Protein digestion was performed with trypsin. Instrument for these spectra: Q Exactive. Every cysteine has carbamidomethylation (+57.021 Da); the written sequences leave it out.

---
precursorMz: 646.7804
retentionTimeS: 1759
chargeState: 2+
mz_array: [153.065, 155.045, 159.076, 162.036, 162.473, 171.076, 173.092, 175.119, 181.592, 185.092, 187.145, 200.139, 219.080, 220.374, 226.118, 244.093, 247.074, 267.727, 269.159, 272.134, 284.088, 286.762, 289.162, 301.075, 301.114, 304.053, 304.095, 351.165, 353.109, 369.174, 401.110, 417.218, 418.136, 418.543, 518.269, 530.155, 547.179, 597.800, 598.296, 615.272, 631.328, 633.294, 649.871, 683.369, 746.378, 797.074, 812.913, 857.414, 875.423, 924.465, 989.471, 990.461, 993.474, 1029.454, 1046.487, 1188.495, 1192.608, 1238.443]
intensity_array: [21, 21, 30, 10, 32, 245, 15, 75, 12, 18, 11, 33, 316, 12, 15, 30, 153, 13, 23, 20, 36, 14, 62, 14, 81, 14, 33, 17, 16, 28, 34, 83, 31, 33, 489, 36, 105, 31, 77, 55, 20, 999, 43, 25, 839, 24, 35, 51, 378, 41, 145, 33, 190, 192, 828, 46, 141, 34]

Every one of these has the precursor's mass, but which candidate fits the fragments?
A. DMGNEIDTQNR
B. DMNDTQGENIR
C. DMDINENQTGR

Candidate A. Matching the b and y ions to the spectrum gives 13 for A, 3 for B and 3 for C.

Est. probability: 0.99
Labelled peaks:
ion	m/z
y1	175.12
y2	289.16
y3	417.22
y4	518.27
y5	633.29
y6	746.38
y7	875.42
y8	989.47
y9	1046.49
b2	247.07
b3	304.10
b4	418.14
b5	547.18
y2-NH3	272.13
y7-H2O	857.41
y9-NH3	1029.45
b4-NH3	401.11
b5-NH3	530.16
a2	219.08
int. NE	244.09
int. GNE	301.11